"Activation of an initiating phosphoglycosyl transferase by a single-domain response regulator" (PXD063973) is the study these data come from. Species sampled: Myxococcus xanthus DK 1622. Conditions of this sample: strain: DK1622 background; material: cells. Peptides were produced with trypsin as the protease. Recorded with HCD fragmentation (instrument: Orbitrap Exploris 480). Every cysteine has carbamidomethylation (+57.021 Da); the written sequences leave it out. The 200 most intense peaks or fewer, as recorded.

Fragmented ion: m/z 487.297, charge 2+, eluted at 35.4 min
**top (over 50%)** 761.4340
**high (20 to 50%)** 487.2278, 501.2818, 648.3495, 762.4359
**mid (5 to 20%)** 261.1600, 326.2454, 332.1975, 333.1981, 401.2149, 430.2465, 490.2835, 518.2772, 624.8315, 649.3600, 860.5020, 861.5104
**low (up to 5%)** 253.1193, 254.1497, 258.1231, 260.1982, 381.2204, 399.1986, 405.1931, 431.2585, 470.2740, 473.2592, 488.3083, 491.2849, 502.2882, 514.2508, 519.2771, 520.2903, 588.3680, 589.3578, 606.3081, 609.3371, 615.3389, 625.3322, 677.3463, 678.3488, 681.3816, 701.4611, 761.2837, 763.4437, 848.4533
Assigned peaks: y3 = 430.2465, y4 = 501.2818, y5 = 648.3495, y6 = 761.4340, y6^2 = 381.2204, y7 = 860.5020, b3 = 326.2454, AW internal = 258.1231, LF internal = 261.1600, LFA internal = 332.1975, FAW internal = 405.1931, LFAW internal = 518.2772, LFA internal isotope = 333.1981, y4 isotope = 502.2882, LFAW internal isotope = 519.2771, y6 isotope = 762.4359, y6 2nd isotope = 763.4437, y7 isotope = 861.5104
Proposed peptide: LVLFAWPK (confidence 99%)
Calculated mass: 972.5797 Da
Protein's organism: Myxococcus xanthus